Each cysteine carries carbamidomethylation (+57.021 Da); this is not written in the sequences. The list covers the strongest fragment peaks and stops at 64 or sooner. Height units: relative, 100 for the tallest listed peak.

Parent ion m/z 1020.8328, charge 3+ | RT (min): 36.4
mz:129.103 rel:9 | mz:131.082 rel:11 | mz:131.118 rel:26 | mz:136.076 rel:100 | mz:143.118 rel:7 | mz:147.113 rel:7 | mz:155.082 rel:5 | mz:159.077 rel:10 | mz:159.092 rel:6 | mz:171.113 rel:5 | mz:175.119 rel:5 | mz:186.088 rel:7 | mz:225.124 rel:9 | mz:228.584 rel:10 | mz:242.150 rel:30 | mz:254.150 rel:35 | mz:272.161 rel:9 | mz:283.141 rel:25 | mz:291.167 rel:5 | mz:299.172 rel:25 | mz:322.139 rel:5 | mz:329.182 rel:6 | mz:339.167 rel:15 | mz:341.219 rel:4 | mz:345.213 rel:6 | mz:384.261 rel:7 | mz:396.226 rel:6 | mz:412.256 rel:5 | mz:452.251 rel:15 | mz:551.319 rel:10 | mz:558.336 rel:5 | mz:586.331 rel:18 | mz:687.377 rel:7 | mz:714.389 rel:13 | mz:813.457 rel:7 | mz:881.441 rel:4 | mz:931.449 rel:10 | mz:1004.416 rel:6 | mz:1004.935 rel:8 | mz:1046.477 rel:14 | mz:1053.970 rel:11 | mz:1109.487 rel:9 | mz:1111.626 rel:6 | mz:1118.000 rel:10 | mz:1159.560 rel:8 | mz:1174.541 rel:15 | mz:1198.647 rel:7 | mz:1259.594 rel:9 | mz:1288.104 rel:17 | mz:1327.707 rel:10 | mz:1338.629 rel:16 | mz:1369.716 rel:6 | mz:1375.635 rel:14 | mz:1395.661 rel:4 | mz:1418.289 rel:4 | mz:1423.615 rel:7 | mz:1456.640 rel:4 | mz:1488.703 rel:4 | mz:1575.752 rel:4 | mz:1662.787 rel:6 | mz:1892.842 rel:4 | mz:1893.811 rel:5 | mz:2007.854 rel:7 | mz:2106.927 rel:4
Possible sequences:
  ASLLTGGLLQVDDDSSLSEIDEDEGRPTK, probability 99%
Modifications: none
Molecular formula: C127H210N34O53
Theoretical neutral mass: 3059.4782 Da
Precursor error: -0.5 ppm
Share of listed intensity explained: 38%
Bond coverage: 20 of 28
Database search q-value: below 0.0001
From protein: Ankyrin repeat domain-containing protein 26 (ANKRD26, Q9UPS8)
Residues: 637-665
Protein's organism: Homo sapiens
Neutral mass: 3059.477 Da
Order not fixed by the main ion series: A1-S2, G7-L8, S16-L17, S18-E19, E22-D23, G25-R26, P27-T28
Peak assignments:
- y1-H2O, 129.103
- a2, 131.082
- y1, 147.113
- b2, 159.077
- b3-H2O, 254.150
- b3, 272.161
- internal LTGG, 329.182
- internal LQV, 341.219
- y3, 345.213
- internal GLLQ, 412.256
- y5, 558.336
- y6, 687.377
- y8, 931.449
- y9, 1046.477
- y19^2, 1053.970
- y20-NH3^2, 1109.487
- y20^2, 1118.000
- y10, 1159.560
- y21^2, 1174.541
- y23^2, 1259.594
- y24^2, 1288.104
- y25^2, 1338.629
- y12, 1375.635
- y14, 1575.752
- y15, 1662.787
- y17, 1892.842
- y18, 2007.854
- y19, 2106.927

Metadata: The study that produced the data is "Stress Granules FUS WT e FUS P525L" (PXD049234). Material from Homo sapiens was analysed. Experimental condition: material: stress granule immunoprecipitate; genotype: FUS P525L; treatment: anti-GFP pull-down (GFP-G3BP1); stress: sodium arsenite 0.5 mM. Cleavage enzyme: trypsin. Fragmentation was carried out by HCD, with Orbitrap Exploris 480 as the instrument.